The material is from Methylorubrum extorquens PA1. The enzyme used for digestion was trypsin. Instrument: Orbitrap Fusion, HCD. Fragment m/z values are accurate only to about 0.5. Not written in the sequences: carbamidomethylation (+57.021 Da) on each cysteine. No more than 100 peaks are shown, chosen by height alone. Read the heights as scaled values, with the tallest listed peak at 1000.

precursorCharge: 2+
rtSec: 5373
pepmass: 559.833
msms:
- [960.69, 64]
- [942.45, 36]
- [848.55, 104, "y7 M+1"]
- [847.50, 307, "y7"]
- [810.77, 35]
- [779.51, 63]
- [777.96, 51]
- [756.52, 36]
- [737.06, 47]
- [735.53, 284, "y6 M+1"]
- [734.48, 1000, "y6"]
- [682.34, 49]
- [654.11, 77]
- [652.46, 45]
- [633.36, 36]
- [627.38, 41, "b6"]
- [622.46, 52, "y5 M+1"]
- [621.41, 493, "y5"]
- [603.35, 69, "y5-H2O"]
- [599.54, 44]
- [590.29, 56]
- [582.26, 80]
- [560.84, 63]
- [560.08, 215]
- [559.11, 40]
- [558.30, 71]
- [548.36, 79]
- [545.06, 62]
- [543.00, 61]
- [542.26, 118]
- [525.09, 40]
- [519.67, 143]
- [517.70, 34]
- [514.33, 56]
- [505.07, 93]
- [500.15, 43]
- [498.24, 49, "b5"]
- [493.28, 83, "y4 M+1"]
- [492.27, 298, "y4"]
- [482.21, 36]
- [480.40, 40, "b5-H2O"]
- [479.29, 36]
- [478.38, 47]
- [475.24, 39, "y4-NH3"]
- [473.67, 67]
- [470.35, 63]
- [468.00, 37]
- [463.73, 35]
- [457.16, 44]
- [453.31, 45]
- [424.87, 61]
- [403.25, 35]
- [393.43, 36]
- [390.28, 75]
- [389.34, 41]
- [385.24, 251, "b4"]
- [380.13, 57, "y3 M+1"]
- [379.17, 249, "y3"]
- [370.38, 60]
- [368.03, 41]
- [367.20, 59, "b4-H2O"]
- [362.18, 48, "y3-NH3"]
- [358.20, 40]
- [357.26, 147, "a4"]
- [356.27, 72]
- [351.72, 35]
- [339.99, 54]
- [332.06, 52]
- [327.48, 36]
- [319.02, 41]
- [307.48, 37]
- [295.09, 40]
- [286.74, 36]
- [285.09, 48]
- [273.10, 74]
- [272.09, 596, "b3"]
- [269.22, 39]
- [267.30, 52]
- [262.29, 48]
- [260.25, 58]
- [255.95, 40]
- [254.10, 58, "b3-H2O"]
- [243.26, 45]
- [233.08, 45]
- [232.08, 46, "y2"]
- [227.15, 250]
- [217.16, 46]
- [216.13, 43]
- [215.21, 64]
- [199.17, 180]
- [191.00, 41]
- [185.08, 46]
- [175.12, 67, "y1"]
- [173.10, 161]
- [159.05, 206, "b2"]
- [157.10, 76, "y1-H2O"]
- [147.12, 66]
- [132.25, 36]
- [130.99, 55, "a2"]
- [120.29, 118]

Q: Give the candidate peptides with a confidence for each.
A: TGLILEIFGR
Probability: 99%

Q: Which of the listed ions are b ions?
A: b2, b3, b4, b5 and b6.